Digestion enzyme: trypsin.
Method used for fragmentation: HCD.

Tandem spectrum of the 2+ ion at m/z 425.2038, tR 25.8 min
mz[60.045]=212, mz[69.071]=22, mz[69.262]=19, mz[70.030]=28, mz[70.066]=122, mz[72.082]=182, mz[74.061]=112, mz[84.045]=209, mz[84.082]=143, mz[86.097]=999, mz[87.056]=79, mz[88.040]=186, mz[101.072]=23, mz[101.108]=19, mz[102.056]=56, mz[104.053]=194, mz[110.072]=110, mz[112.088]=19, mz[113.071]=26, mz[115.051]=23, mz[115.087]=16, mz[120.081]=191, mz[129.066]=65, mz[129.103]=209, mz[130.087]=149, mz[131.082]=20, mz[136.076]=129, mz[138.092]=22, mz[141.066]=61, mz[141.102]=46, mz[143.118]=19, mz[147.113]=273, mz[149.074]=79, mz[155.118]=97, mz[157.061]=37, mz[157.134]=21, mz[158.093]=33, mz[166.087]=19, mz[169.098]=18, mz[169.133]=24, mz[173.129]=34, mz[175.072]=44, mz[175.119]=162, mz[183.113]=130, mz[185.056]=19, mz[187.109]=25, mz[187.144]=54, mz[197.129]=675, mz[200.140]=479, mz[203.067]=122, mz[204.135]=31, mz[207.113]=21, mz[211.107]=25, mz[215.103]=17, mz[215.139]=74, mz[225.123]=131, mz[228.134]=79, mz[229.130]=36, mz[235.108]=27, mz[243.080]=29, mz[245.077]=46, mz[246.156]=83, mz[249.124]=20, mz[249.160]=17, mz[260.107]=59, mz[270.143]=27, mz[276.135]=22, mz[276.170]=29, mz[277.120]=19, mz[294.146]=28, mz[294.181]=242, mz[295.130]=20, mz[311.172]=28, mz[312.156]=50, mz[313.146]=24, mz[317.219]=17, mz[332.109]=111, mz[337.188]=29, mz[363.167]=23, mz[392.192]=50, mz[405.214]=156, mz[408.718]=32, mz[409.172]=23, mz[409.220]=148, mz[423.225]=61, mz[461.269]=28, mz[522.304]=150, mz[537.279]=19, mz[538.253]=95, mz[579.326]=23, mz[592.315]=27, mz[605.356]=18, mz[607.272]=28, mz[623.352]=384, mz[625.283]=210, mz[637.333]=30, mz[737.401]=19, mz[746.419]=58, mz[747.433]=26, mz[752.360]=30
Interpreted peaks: {"y1 +K": 147.113, "y2 +F": 294.181, "y3 +E": 423.225, "y4 +D": 538.253, "b2 +VP": 197.129, "b3 +D": 312.156, "y1-H2O": 129.103, "y1-NH3": 130.087, "y2-H2O": 276.170, "y3-H2O": 405.214, "b3-H2O": 294.146, "b4-H2O": 409.172, "a2": 169.133, "immonium P": 70.066, "immonium V": 72.082, "immonium E-H2O": 84.045, "immonium K-NH3": 84.082, "immonium D": 88.040, "immonium K": 101.108, "immonium E": 102.056, "immonium F": 120.081}
Match: VPDDEFK, 95%
Modified residues: none | Monoisotopic mass: 848.3916 Da | Precursor mass error: +1.7 ppm | Intensity explained: 35% | Bond coverage: 5 of 6 | Residues the ladder does not order: V1-P2